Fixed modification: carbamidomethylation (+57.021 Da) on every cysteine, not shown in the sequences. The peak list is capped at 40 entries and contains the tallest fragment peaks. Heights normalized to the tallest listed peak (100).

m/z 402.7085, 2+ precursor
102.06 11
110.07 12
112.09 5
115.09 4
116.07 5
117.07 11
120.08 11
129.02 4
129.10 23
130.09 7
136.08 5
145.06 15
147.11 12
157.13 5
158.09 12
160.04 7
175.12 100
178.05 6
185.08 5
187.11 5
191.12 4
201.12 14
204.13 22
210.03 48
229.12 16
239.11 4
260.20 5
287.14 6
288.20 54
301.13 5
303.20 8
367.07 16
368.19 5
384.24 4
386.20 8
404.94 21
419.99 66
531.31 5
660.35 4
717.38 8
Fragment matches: 147.11 y1; 204.13 y2; 303.20 y3; 531.31 y5; 660.35 y6; 717.38 y7; 145.06 b2; 129.10 y1-H2O; 130.09 y1-NH3; 187.11 y2-NH3; 117.07 a2; 102.06 imm. E
Plausible peptides:
1) SGEDIVGK (near certain)
Modified residues: none; Formula: C33H57N9O14; Calculated mass: 803.4025 Da; Precursor mass error: -0.1 ppm; Explained intensity: 22%; Measured neutral mass: 803.402 Da; Order taken from the database: D4-I5

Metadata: Digestion of the proteins employed trypsin. Run on Orbitrap Fusion. These are deconvoluted peaks, so an ion of higher charge, the precursor included, can appear at its 1+ m/z.